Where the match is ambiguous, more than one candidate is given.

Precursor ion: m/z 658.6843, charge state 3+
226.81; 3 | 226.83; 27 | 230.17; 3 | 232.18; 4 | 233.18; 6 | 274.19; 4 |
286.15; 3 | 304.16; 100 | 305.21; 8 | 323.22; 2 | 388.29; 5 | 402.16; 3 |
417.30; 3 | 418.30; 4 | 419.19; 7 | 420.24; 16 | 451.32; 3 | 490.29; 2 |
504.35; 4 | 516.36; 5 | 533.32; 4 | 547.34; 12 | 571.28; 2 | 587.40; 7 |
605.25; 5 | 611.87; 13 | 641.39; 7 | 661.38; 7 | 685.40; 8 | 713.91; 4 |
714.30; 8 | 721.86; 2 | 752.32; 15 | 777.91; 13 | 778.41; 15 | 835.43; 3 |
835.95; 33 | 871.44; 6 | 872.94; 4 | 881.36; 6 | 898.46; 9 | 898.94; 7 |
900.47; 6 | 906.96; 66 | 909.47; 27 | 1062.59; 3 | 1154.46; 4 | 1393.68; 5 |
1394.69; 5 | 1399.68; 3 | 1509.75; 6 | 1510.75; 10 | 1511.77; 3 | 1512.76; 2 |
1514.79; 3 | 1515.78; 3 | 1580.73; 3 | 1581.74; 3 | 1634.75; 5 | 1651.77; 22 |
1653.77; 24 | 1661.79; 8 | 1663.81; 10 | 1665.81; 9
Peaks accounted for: y2 = 304.16, y3 = 419.19, y5 = 605.25, y6 = 752.32, y7 = 881.36, y10++ = 777.91, b1 = 420.24, b2 = 533.32, b3 = 661.38, b4++ = 547.34, b5++ = 611.87, b6++ = 685.40, b7++ = 713.91, b9++ = 835.95, b10++ = 900.47, y2-H2O = 286.15, y3-NH3 = 402.16, tag ion = 305.21, y10++ isotope = 778.41
Rank 1: [TMTpro]-DLQK[TMTpro]EFGEDER [99%]
Modified residues: a TMTpro tag on the N-terminus and a TMTpro tag on K4 | Calculated mass: 1973.0351 Da | Precursor error: -2.0 ppm | Explained intensity: 44% | Backbone bonds with an ion: 10 of 10 | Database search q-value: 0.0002 | Order not fixed by the main ion series: none

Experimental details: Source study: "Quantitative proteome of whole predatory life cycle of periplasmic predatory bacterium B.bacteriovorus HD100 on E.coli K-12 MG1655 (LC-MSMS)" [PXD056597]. Taxon: Bdellovibrio bacteriovorus HD100. Conditions of this sample: strain: HD100 and K-12 MG1655; material: cell pellet; genotype: wild type; medium: Ca/HEPES buffer. Digest: trypsin. The peptides were measured on Orbitrap Fusion Lumos.